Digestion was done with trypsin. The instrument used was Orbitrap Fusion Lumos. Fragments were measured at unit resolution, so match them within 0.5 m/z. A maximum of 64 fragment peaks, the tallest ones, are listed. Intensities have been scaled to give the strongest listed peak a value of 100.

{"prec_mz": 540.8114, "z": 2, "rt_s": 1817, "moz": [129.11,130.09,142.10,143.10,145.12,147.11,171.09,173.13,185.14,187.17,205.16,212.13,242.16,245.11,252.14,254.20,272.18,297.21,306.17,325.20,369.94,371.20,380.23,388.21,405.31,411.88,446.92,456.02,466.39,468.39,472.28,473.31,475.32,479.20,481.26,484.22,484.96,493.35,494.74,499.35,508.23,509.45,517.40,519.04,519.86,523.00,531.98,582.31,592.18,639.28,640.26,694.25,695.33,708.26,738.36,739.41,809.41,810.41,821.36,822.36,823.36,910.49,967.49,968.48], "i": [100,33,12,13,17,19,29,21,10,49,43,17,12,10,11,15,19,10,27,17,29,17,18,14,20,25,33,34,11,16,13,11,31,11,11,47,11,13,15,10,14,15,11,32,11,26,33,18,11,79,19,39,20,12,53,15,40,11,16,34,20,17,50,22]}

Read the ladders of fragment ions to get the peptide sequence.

Precursor neutral mass is 1079.608 Da (m/z 540.8114, charge state 2+).

y series, C-terminal end first, starting from the mass of water plus a proton (19.018):
y1 147.11: +128.09 = K/Q
y3 388.21: +241.10 = a gap, perhaps K/Q + L/I
y4 582.31: +194.10 = H(+57.02)
y5 639.28: +56.97 = G
y6 738.36: +99.08 = V
y7 809.41: +71.05 = A
y8 910.49: +101.08 = T
y9 967.49: +57.00 = G
From the last y ion to the whole peptide (MH+): 113.13 = L/I

From the N-terminus, the b series, with one proton (1.007) as its origin:
b2 171.09: +170.08 = a gap, perhaps A + V, or G + L/I
b3 272.18: +101.09 = T
b 499.35: +227.17 = a gap, perhaps A + R, or K/Q + V, or L/I + N
b 821.36: +322.01 = an unresolved gap
Final b -> MH+ less water: 241.24 = a gap, perhaps K/Q + L/I

Given the precursor mass, the b ion at 821.36 and the y ion at 388.21 break bonds that are 127.95 apart: K/Q
Given the precursor mass, the b ion at 821.36 and the y ion at 147.11 break bonds that are 113.15 apart: L/I

Assigned peptide IGTAVGH(cam)QLK, theoretical mass 1079.609 Da. Telling L from I or K from Q takes more than these masses.

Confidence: 90%
Identified fragments: y1-18 (129.11) | a2 (143.10) | y1 (147.11) | b2 (171.09) | y2-18 (242.16) | b3-18 (254.20) | b3 (272.18) | b4-18 (325.20) | y3-17 (371.20) | y3 (388.21) | y7^2 (405.31) | y8^2 (456.02) | b6-18 (481.26) | y9^2 (484.22) | b6 (499.35) | prec-18^2 (531.98) | y4 (582.31) | y5 (639.28) | y5 isotope (640.26) | y6 (738.36) | y6 isotope (739.41) | y7 (809.41) | y7 isotope (810.41) | b8 (821.36) | y8 (910.49) | y9 (967.49) | y9 isotope (968.48)